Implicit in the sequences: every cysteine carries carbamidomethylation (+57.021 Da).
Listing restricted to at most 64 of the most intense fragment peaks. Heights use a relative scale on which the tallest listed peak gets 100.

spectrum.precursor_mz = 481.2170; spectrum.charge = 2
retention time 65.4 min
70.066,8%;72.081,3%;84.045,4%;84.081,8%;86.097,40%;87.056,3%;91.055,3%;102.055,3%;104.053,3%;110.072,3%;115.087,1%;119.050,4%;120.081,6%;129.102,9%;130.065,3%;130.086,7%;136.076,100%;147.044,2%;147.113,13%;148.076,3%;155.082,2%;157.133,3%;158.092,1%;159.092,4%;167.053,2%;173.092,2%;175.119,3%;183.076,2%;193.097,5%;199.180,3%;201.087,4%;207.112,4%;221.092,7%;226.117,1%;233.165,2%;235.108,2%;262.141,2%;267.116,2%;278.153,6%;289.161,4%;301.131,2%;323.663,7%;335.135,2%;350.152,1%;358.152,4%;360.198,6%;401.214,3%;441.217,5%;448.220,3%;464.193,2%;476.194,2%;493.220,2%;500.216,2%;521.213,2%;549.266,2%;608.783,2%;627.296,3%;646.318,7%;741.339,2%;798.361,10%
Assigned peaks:
m/z 147.113: y1
m/z 278.153: y2
m/z 441.217: y3
m/z 627.296: y4
m/z 741.339: y5
m/z 798.361: y6
m/z 221.092: b2
m/z 335.135: b3
m/z 521.213: b4
m/z 129.102: y1-H2O
m/z 130.086: y1-NH3
m/z 193.097: a2
m/z 493.220: a4
m/z 301.131: internal-NW
m/z 350.152: internal-WY
m/z 358.152: internal-GNW
m/z 464.193: internal-NWY
m/z 84.081: Imm-K-NH3
m/z 87.056: Imm-N
m/z 104.053: Imm-M
m/z 136.076: Imm-Y
m/z 159.092: Imm-W
Plausible peptides:
#1 YGNWYMK: high
PTMs: none
Chemical formula: C46H60N10O11S
Precursor error: +3.2 ppm
Matched intensity: 56%
Protein: Protein SLFN14 (SLFN14, P0C7P3)
Residues: 671-677

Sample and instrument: The sample derives from Homo sapiens. The protease here was trypsin. The technique used to fragment the peptides was HCD.